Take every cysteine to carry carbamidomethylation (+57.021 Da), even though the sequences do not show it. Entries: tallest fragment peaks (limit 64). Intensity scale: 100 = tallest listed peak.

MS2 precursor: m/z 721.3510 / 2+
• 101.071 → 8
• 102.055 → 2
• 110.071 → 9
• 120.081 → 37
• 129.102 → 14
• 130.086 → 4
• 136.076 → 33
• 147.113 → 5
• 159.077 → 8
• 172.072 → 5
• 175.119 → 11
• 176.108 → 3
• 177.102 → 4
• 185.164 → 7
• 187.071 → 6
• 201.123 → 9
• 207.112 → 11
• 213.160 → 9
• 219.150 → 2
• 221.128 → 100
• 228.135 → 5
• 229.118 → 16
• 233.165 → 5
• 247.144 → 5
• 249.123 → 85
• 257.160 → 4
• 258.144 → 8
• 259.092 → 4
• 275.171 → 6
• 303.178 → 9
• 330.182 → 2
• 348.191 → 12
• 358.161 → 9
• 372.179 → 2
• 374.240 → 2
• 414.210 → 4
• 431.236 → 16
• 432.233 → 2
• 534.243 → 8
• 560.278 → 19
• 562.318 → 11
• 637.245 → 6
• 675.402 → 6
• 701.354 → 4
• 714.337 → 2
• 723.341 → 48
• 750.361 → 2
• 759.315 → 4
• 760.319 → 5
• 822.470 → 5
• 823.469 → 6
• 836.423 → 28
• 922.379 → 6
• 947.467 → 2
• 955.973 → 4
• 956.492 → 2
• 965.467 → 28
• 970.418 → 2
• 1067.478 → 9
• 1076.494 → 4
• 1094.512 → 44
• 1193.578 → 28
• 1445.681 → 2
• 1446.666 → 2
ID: TFVEELYEQGAR (99%)
Calculated mass: 1440.6885 Da; Cleavages seen: 9 of 11; Order taken from the database: T1-F2, G10-A11
Labelled peaks: 175.119 = y1, 303.178 = y3, 431.236 = y4, 560.278 = y5, 723.341 = y6, 836.423 = y7, 965.467 = y8, 1094.512 = y9, 1193.578 = y10, 249.123 = b2, 348.191 = b3, 414.210 = y4-NH3, 1076.494 = y9-H2O, 330.182 = b3-H2O, 701.354 = b6-H2O, 221.128 = a2, 201.123 = VE-CO internal, 219.150 = FV-CO internal, 229.118 = VE internal, 247.144 = FV internal, 259.092 = EE internal, 358.161 = VEE internal, 372.179 = EEL internal, 101.071 = imm. Q, 102.055 = imm. E, 120.081 = imm. F, 136.076 = imm. Y

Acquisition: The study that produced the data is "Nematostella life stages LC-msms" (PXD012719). The sample material stems from Nematostella vectensis. Cleaved with trypsin. The mass spectrometer used was Q Exactive, with HCD as the fragmentation method.